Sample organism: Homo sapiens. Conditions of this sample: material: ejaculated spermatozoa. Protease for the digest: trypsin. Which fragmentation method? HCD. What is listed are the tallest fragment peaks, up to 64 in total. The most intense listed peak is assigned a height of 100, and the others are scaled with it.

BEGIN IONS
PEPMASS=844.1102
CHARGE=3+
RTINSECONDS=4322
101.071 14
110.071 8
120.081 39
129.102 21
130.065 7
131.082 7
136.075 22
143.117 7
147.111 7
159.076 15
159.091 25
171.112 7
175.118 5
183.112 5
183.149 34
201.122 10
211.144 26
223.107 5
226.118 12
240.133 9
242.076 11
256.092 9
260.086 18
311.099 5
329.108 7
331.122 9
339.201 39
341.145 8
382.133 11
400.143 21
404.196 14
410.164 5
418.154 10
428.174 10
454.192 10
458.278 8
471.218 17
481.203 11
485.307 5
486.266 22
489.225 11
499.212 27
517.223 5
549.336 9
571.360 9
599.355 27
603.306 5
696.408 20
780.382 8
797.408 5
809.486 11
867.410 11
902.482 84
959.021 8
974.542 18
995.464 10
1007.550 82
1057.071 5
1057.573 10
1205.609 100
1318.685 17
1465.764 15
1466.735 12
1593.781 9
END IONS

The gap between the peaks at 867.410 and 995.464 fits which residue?
It works out to 128.054, which fits glutamine (Q) (residue mass 128.059).

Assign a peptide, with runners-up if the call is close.
* ASDGSVPLPLQFLPLQSGRYPC[+57.0215]K, probability 0.99

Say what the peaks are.
101.071 Q immonium; 120.081 F immonium; 129.102 y1-H2O; 131.082 a2; 136.075 Y immonium; 147.111 y1; 159.076 b2; 183.149 internal-PL-CO; 211.144 internal-PL; 242.076 internal-SDG-H2O; 256.092 b3-H2O; 260.086 internal-SDG; 331.122 b4; 339.201 internal-PLQ; 400.143 b5-H2O; 404.196 y3; 418.154 b5; 486.266 internal-PLQF; 489.225 y8-H2O²⁺; 499.212 b6-H2O; 517.223 b6; 549.336 internal-PLPLQ; 599.355 internal-PLQFL; 603.306 y10²⁺; 696.408 internal-PLPLQF; 780.382 y6; 797.408 y13²⁺; 867.410 y7; 902.482 y15²⁺; 959.021 y16²⁺; 995.464 y8; 1007.550 y17²⁺; 1057.071 y18²⁺; 1057.573 y18²⁺+i; 1205.609 y10; 1318.685 y11; 1465.764 y12

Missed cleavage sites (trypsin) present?
1 (after R19).

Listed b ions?
b2, b4, b5 and b6.